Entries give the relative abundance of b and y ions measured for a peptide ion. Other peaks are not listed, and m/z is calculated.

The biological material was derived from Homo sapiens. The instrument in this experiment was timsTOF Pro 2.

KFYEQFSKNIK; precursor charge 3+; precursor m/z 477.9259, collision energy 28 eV
{276.171, 76} (b(2))
{422.205, 56} (b(6) 2+)
{432.751, 71} (y(7) 2+)
{439.234, 71} (b(3))
{497.272, 79} (y(8) 2+)
{502.335, 60} (y(4))
{568.277, 100} (b(4))
{578.803, 82} (y(9) 2+)
{589.367, 54} (y(5))
{643.332, 56} (b(10) 2+)
{652.338, 86} (y(10) 2+)
{696.335, 76} (b(5))
{736.435, 67} (y(6))
{864.494, 16} (y(7))
{930.436, 74} (b(7))
{993.536, 36} (y(8))
{1058.531, 44} (b(8))

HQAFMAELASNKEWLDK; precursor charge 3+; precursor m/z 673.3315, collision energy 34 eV
{262.140, 46} (y(2))
{266.125, 89} (b(2))
{337.162, 100} (b(3))
{343.658, 48} (b(6) 2+)
{375.224, 66} (y(3))
{408.179, 69} (b(7) 2+)
{409.724, 88} (y(6) 2+)
{464.721, 78} (b(8) 2+)
{466.745, 67} (y(7) 2+)
{484.230, 84} (b(4))
{500.239, 73} (b(9) 2+)
{510.261, 81} (y(8) 2+)
{545.780, 56} (y(9) 2+)
{561.303, 45} (y(4))
{602.322, 79} (y(10) 2+)
{615.271, 49} (b(5))
{664.824, 45} (b(12) 2+)
{666.843, 30} (y(11) 2+)
{686.308, 63} (b(6))
{690.346, 77} (y(5))
{702.362, 33} (y(12) 2+)
{729.346, 81} (b(13) 2+)
{767.882, 47} (y(13) 2+)
{815.350, 34} (b(7))
{818.441, 30} (y(6))
{822.385, 50} (b(14) 2+)
{841.416, 55} (y(14) 2+)
{876.935, 55} (y(15) 2+)
{878.927, 66} (b(15) 2+)
{928.435, 33} (b(8))
{932.484, 5} (y(7))
{936.441, 61} (b(16) 2+)
{940.964, 54} (y(16) 2+)
{999.472, 34} (b(9))
{1019.516, 40} (y(8))
{1086.504, 45} (b(10))
{1090.553, 31} (y(9))
{1200.547, 49} (b(11))
{1203.637, 56} (y(10))
{1332.679, 28} (y(11))

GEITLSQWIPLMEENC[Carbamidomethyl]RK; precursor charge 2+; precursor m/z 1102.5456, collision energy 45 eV
{577.287, 100} (y(4))
{729.378, 70} (b(7))
{1028.541, 92} (b(9))
{1176.550, 58} (y(9))
{1289.634, 70} (y(10))

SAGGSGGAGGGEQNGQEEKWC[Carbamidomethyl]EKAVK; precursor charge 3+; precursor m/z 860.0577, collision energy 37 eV
{360.151, 53} (b(5))
{474.194, 75} (b(7))
{545.231, 31} (b(8))
{659.274, 49} (b(10))
{746.367, 68} (y(12) 2+)
{803.388, 67} (y(13) 2+)
{960.449, 100} (y(16) 2+)
{988.960, 89} (y(17) 2+)
{1017.471, 48} (y(18) 2+)
{1052.990, 73} (y(19) 2+)
{1110.011, 65} (y(21) 2+)
{1210.548, 50} (y(24) 2+)
{1605.769, 61} (y(13))

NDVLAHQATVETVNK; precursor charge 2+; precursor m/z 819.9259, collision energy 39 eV
{261.156, 36} (y(2))
{329.146, 41} (b(3))
{360.224, 49} (y(3))
{442.230, 39} (b(4))
{461.272, 100} (y(4))
{513.267, 72} (b(5))
{590.314, 62} (y(5))
{650.326, 68} (b(6))
{778.384, 61} (b(7))
{790.430, 52} (y(7))
{849.421, 65} (b(8))
{861.468, 45} (y(8))
{989.526, 59} (y(9))
{1126.585, 7} (y(10))
{1178.580, 10} (b(11))
{1197.622, 52} (y(11))
{1279.628, 40} (b(12))
{1310.706, 37} (y(12))
{1378.696, 47} (b(13))

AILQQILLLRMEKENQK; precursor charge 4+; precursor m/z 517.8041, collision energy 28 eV
{275.171, 100} (y(2))
{389.214, 49} (y(3))
{426.271, 57} (b(4))
{518.257, 61} (y(4))
{588.314, 63} (y(9) 2+)
{644.856, 34} (y(10) 2+)
{646.352, 29} (y(5))
{667.414, 30} (b(6))
{701.398, 64} (y(11) 2+)
{757.940, 43} (y(12) 2+)
{775.394, 29} (y(6))
{821.969, 57} (y(13) 2+)
{885.998, 58} (y(14) 2+)
{906.435, 43} (y(7))

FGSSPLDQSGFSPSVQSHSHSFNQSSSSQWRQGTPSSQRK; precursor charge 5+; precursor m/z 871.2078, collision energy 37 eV
{379.161, 46} (b(4))
{476.214, 54} (b(5))
{589.298, 46} (b(6))
{605.337, 42} (y(5))
{704.325, 94} (b(7))
{773.398, 65} (y(13) 2+)
{832.384, 48} (b(8))
{860.430, 66} (y(15) 2+)
{903.946, 61} (y(16) 2+)
{966.940, 46} (b(19) 2+)
{967.975, 92} (y(17) 2+)
{976.437, 53} (b(10))
{1035.469, 100} (b(20) 2+)
{1123.505, 15} (b(11))
{1210.537, 31} (b(12))
{1210.576, 51} (y(21) 2+)
{1322.622, 58} (y(23) 2+)

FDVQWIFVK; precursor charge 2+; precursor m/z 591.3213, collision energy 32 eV
{246.181, 100} (y(2))
{263.103, 100} (b(2))
{393.250, 75} (y(3))
{490.230, 73} (b(4))
{506.334, 100} (y(4))
{676.309, 99} (b(5))
{692.413, 64} (y(5))
{789.393, 38} (b(6))
{820.472, 23} (y(6))
{919.540, 49} (y(7))
{1034.567, 53} (y(8))

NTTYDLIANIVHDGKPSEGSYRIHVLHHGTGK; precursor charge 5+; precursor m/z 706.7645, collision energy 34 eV
{317.146, 26} (b(3))
{362.203, 43} (y(4))
{595.236, 38} (b(5))
{627.863, 22} (y(11) 2+)
{708.320, 34} (b(6))
{749.405, 89} (y(7))
{781.421, 70} (y(14) 2+)
{821.404, 49} (b(7))
{845.942, 8} (y(15) 2+)
{889.458, 52} (y(16) 2+)
{937.985, 45} (y(17) 2+)
{985.533, 67} (y(9))
{1030.543, 58} (y(19) 2+)
{1088.056, 100} (y(20) 2+)
{1156.586, 76} (y(21) 2+)

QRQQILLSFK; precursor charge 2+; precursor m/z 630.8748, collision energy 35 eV
{294.181, 29} (y(2))
{381.213, 32} (y(3))
{413.226, 22} (b(3))
{494.297, 86} (y(4))
{541.284, 41} (b(4))
{607.381, 85} (y(5))
{654.368, 55} (b(5))
{720.465, 30} (y(6))
{767.452, 12} (b(6))
{880.536, 100} (b(7))
{967.568, 57} (b(8))
{976.583, 25} (y(8))
{1114.637, 48} (b(9))

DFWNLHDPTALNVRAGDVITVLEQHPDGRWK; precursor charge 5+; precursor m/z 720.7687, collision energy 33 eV
{449.182, 45} (b(3))
{546.315, 40} (y(4))
{576.781, 80} (y(9) 2+)
{633.323, 53} (y(10) 2+)
{661.342, 87} (y(5))
{682.857, 76} (y(11) 2+)
{733.381, 83} (y(12) 2+)
{758.394, 32} (y(6))
{813.368, 54} (b(6))
{839.457, 78} (y(14) 2+)
{895.453, 52} (y(7))
{928.395, 15} (b(7))
{961.961, 75} (b(17) 2+)
{1011.495, 50} (b(18) 2+)
{1025.448, 7} (b(8))
{1068.037, 100} (b(19) 2+)
{1118.561, 89} (b(20) 2+)
{1168.095, 68} (b(21) 2+)
{1336.717, 42} (y(24) 2+)

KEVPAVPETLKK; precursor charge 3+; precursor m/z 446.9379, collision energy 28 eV
{258.145, 5} (b(2))
{275.208, 6} (y(2))
{312.689, 1} (b(6) 2+)
{357.213, 13} (b(3))
{358.221, 24} (y(6) 2+)
{388.292, 7} (y(3))
{407.755, 5} (y(7) 2+)
{454.266, 5} (b(4))
{476.261, 4} (b(9) 2+)
{489.340, 25} (y(4))
{491.800, 5} (y(9) 2+)
{525.303, 100} (b(5))
{605.856, 6} (y(11) 2+)
{618.382, 8} (y(5))
{624.372, 26} (b(6))
{715.435, 86} (y(6))
{721.424, 3} (b(7))
{814.503, 2} (y(7))
{850.467, 3} (b(8))
{885.540, 3} (y(8))
{982.593, 3} (y(9))

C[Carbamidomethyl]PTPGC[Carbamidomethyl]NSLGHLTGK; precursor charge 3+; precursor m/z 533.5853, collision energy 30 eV
{258.091, 11} (b(2))
{278.166, 100} (y(5) 2+)
{305.182, 43} (y(3))
{359.138, 56} (b(3))
{418.266, 88} (y(4))
{513.213, 40} (b(5))
{543.772, 65} (y(10) 2+)
{555.325, 56} (y(5))
{572.282, 47} (y(11) 2+)
{591.245, 81} (b(11) 2+)
{612.346, 43} (y(6))
{620.809, 75} (y(12) 2+)
{671.333, 47} (y(13) 2+)
{673.243, 40} (b(6))
{719.859, 46} (y(14) 2+)
{725.430, 25} (y(7))
{787.286, 17} (b(7))
{812.462, 26} (y(8))
{874.318, 40} (b(8))
{926.505, 5} (y(9))
{1044.424, 12} (b(10))